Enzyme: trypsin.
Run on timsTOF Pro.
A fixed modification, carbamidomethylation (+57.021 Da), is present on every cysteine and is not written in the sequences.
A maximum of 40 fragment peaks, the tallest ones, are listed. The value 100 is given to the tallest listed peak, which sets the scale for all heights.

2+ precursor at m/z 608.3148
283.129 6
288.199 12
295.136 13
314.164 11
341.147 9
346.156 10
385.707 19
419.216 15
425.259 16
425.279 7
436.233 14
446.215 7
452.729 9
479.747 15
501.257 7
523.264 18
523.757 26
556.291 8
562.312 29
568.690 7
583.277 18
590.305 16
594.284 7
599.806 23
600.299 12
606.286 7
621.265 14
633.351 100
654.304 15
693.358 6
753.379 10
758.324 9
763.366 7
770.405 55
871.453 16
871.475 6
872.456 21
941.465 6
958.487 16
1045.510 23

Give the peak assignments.
y2 288.20
y3 425.26
y4 562.31
y5 633.35
y6 770.41
y6 2+ 385.71
y7 871.48
y7 2+ 436.23
y8 958.49
y8 2+ 479.75
y9 1045.51
y9 2+ 523.26
b5 446.22
b6 583.28
b7 654.30
y6-NH3 753.38
y8-NH3 941.47
p-NH3 2+ 599.81
HAH internal 346.16

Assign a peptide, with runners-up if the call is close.
1) GISSTHAHHLR: 0.99

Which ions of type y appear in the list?
y2, y3, y4, y5, y6, y7, y8 and y9.

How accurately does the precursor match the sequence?
We calculate m/z 608.3207, so the error is -9.7 ppm.

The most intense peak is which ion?
m/z 633.351 is assigned as y5, that is, the last 5 residues (AHHLR), charge 1+.